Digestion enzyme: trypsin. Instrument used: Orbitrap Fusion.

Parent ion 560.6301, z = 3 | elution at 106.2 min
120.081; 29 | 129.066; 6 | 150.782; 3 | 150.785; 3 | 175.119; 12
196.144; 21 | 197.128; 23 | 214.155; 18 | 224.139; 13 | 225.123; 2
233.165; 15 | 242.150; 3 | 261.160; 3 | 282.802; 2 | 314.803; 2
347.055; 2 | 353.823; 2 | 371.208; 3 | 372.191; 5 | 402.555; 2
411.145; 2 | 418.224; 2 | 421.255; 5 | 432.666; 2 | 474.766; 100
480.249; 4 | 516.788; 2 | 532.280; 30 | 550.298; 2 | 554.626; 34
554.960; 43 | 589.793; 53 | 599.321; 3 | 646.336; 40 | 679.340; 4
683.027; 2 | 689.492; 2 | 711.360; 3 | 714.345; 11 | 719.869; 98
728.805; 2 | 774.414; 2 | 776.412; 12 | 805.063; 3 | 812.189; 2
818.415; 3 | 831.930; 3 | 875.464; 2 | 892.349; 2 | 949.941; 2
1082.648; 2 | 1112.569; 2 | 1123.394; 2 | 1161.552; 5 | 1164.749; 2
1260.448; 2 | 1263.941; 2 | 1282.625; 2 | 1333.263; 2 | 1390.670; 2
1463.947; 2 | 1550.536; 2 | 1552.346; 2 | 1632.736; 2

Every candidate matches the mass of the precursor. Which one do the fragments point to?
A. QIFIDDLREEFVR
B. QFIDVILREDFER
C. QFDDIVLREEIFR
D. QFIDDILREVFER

QIFIDDLREEFVR, option A. b and y ions matched: 12 for A, 3 for B, 2 for C and 7 for D.

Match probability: 0.99
Identified fragments:
mz,ion
120.081,imm F
175.119,y1
214.155,a2
224.139,b2-18
225.123,b2-17
233.165,internal IF-28
242.150,b2
261.160,internal IF
371.208,b3-18
372.191,b3-17
418.224,y6(2+)
421.255,y3
474.766,y7(2+)
480.249,y11(3+)
532.280,y8(2+)
550.298,y4
554.626,p-18(3+)
554.960,p-18(3+) iso1
589.793,y9(2+)
599.321,b5-18
646.336,y10(2+)
679.340,y5
711.360,y11-17(2+)
714.345,b6-18
719.869,y11(2+)
776.412,y12(2+)
818.415,y6-17
1112.569,b9-18
1161.552,y9-17